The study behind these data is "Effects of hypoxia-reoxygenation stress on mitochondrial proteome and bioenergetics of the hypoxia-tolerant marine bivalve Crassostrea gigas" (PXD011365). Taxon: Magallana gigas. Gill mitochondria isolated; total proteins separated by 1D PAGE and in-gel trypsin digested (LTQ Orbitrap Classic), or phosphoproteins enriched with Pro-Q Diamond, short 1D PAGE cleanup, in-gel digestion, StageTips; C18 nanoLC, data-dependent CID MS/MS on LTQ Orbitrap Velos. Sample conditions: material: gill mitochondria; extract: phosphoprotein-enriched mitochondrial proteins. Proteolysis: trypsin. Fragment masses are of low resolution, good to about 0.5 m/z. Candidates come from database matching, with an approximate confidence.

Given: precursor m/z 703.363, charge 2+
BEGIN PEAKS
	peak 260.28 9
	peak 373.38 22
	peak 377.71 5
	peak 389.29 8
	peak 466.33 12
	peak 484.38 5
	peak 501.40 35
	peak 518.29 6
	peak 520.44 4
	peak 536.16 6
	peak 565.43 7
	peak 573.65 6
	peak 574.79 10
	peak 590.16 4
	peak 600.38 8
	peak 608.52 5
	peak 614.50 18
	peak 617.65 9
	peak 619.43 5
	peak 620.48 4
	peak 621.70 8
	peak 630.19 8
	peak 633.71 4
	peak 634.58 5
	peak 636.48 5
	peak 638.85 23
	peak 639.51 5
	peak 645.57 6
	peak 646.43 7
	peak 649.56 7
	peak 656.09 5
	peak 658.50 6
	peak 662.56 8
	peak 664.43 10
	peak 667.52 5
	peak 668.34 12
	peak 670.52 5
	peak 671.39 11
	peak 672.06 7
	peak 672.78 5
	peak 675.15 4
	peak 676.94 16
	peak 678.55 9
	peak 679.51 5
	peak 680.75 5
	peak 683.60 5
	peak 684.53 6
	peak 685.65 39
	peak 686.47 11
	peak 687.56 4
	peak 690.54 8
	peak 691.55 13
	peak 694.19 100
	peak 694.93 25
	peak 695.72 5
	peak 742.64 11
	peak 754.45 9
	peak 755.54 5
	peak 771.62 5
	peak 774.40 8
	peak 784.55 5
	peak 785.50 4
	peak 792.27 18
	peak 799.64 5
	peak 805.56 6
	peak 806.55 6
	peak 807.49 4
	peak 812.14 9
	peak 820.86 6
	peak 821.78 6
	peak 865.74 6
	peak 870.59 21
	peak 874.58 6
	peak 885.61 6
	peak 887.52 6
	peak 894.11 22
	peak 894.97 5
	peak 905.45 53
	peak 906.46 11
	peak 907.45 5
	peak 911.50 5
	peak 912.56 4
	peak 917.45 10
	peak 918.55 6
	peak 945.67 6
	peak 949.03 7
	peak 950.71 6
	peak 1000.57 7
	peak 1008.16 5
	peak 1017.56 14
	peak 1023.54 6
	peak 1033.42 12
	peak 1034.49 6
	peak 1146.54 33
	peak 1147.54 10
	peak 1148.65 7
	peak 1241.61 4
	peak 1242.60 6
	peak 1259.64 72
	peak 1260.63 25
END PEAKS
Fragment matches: 260.28 y2; 373.38 y3; 501.40 y4; 614.50 y5; 742.64 y6; 870.59 y7; 1017.56 y8; 574.79 y9^2+; 638.85 y10^2+; 389.29 b3; 536.16 b4; 664.43 b5; 792.27 b6; 905.45 b7; 1033.42 b8; 1146.54 b9; 1259.64 b10; 484.38 y4-NH3; 1000.57 y8-NH3; 518.29 b4-H2O; 774.40 b6-H2O; 887.52 b7-H2O; 1241.61 b10-H2O; 1242.60 b10-NH3; 694.19 p-H2O^2+; 906.46 b7 iso1; 1034.49 b8 iso1; 1147.54 b9 iso1; 1260.63 b10 iso1
Sequences that fit:
1) [Acetyl]-SQMM[Oxidation]QQLQLLK	99%
Elemental formula: C59H104N16O19S2 | Calculated mass: 1404.7105 Da | Intensity explained: 52% | Bond coverage: 10 of 10 | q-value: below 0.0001 | Order not fixed by the main ion series: none